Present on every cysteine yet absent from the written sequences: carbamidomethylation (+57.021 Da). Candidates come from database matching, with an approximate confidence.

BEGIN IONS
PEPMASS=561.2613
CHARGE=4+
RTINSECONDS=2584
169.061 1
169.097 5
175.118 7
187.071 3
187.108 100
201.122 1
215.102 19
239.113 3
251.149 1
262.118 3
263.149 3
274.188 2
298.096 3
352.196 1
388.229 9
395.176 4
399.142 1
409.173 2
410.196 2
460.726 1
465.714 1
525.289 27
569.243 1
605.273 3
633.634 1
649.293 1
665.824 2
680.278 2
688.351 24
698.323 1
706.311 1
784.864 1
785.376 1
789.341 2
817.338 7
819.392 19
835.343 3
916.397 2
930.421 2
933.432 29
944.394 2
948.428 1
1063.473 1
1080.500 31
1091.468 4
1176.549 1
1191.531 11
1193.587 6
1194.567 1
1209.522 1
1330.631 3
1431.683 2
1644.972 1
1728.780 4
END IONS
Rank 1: DVEGLCHTHLFNMYHNVR (near certain)
Modified residues: only the fixed ones; Calculated mass: 2241.0208 Da; Precursor mass error: -2.1 ppm; Backbone bonds with an ion: 14 of 17; Protein: Methylenetetrahydrofolate dehydrogenase [NAD(+)] (SMACR_00239, A0A8S9A912); Location: 168-185; Taxon: Sordaria macrospora; Precursor neutral mass: 2241.016 Da
Peak identities: y1 at 175.118; y2 at 274.188; y3 at 388.229; y4 at 525.289; y4++ at 263.149; y5 at 688.351; y6 at 819.392; y6++ at 410.196; y7 at 933.432; y8 at 1080.500; y9 at 1193.587; y10 at 1330.631; y10++ at 665.824; y11 at 1431.683; y13 at 1728.780; y15+++ at 633.634; b2 at 215.102; y7-NH3 at 916.397; y8-NH3 at 1063.473; y9-NH3 at 1176.549; a2 at 187.108; internal EG-H2O at 169.061; internal EG at 187.071; internal HT at 239.113; internal HL at 251.149; internal FN at 262.118; internal CH at 298.096; internal THL at 352.196; internal CHT at 399.142

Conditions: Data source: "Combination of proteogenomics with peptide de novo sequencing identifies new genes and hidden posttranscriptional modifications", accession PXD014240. The sample analysed here came from Sordaria macrospora. Enzyme: trypsin.